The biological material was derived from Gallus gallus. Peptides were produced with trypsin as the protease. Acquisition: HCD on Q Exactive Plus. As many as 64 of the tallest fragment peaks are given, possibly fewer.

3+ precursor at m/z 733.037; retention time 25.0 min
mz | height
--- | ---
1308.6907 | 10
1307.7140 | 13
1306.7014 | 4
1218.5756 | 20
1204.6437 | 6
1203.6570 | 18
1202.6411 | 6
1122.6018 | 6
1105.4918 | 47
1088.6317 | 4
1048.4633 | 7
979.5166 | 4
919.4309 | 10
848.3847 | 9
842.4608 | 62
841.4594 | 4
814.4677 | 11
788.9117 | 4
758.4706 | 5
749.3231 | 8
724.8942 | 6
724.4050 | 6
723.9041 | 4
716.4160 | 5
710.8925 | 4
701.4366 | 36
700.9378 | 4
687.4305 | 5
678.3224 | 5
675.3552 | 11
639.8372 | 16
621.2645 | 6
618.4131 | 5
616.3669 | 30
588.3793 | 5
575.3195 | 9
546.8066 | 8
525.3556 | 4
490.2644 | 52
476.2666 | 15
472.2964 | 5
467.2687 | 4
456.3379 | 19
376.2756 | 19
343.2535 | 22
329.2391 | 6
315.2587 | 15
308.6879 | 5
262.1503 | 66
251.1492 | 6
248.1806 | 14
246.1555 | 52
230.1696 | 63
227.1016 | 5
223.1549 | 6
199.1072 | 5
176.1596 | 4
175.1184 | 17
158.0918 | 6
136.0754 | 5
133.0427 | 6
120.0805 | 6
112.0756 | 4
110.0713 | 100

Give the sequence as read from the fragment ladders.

The precursor sits at m/z 733.037 with charge 3+, so the neutral mass is 2196.089 Da.

Take water plus a proton (19.018) as the start and read the y series from the C-terminus:
y1 175.1184: +156.1006 = R
y2 246.1555: +71.0371 = A
y? 621.2645: +375.1090 = a gap (residues unknown)
y? 749.3231: +128.0586 = Q
y? 848.3847: +99.0616 = V
y? 919.4309: +71.0462 = A
y? 1048.4633: +129.0324 = E
y? 1105.4918: +57.0285 = G
y? 1218.5756: +113.0838 = L/I
Step from the last y ion to MH+: 978.52 = a gap (residues unknown)

The b ions, taken from the N-terminus, build up from a proton (1.007):
b1 343.2535: +342.2462 = L/I with the terminal +229.16
b2 456.3379: +113.0844 = L/I
b3 616.3669: +160.0290 = C(+57.02)
b5 842.4608: +226.0939 = a mass that would fit E + P
b6 979.5166: +137.0558 = H

Result: (tmt)-LLC(cam)<gap 226.0939>HLGEAVQ<gap 375.1090>AR, incomplete where a mass is shown. Each L may be isoleucine.

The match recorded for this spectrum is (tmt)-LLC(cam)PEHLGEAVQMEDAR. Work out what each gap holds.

PE weighs 226.095, for the gap of 226.0939.
MED weighs 375.110, for the gap of 375.1090.
Its calculated mass is 2196.087 Da, and the precursor gives 2196.089.

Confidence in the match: 99%
Labelled peaks:
* 110.0713 = H immonium
* 133.0427 = C(cam) immonium
* 158.0918 = y1-NH3
* 175.1184 = y1
* 199.1072 = int(PE-CO)
* 223.1549 = int(HL-CO)
* 227.1016 = int(PE)
* 230.1696 = tag ion
* 246.1555 = y2
* 251.1492 = int(HL)
* 315.2587 = a1
* 343.2535 = b1
* 456.3379 = b2
* 490.2644 = b6 2+
* 546.8066 = b7 2+
* 575.3195 = b8 2+
* 616.3669 = b3
* 621.2645 = y5
* 639.8372 = b9 2+
* 675.3552 = b10 2+
* 678.3224 = y12 2+
* 724.8942 = b11 2+
* 749.3231 = y6
* 814.4677 = a5
* 842.4608 = b5
* 848.3847 = y7
* 919.4309 = y8
* 979.5166 = b6
* 1048.4633 = y9
* 1105.4918 = y10
* 1218.5756 = y11